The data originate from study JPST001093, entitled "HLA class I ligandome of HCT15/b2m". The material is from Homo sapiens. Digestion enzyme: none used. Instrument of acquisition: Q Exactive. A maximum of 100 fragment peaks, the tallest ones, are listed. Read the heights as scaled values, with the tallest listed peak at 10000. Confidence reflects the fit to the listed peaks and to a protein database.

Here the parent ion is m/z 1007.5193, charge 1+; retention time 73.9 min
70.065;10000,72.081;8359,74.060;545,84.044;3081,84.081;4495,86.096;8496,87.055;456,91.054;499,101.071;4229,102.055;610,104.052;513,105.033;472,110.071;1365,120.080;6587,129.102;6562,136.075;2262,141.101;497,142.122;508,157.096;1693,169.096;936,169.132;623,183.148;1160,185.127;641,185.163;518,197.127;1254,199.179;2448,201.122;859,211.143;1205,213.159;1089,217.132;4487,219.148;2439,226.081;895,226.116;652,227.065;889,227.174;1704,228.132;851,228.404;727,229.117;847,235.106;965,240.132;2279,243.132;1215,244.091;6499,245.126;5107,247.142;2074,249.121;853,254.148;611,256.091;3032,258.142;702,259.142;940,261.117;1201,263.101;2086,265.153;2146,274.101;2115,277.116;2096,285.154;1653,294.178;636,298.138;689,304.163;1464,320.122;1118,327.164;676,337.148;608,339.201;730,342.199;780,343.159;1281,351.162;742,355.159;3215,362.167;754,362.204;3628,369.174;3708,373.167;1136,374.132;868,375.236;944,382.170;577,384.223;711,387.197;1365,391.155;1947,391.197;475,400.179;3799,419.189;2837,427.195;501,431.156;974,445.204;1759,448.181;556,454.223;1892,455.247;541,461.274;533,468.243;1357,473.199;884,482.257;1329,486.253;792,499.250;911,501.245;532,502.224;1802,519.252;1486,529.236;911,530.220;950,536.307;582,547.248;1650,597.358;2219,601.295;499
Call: GVQDFVPFV
Confidence: 99%
Mods: none | Elemental formula: C49H70N10O13 | Monoisotopic mass: 1006.5124 Da | Precursor mass error: -0.4 ppm | Matched intensity: 36% | Cleavages seen: 6 of 8 | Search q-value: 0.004 | Protein: Trafficking protein particle complex subunit 11 (TRAPPC11, Q7Z392) | Residues: 580-588 | Observed mass: 1006.512 Da
What each peak is: immonium P 70.065, immonium V 72.081, immonium Q-NH3 84.044, immonium Q 101.071, immonium F 120.080, a2 129.102, b2 157.096, y2-H2O 247.142, y2 265.153, b3 285.154, VQD internal 343.159, DFV internal 362.167, y3 362.204, b4-H2O 382.170, QDF internal 391.155, b4 400.179, y4 461.274, a5 519.252, b5-H2O 529.236, b5-NH3 530.220, b5 547.248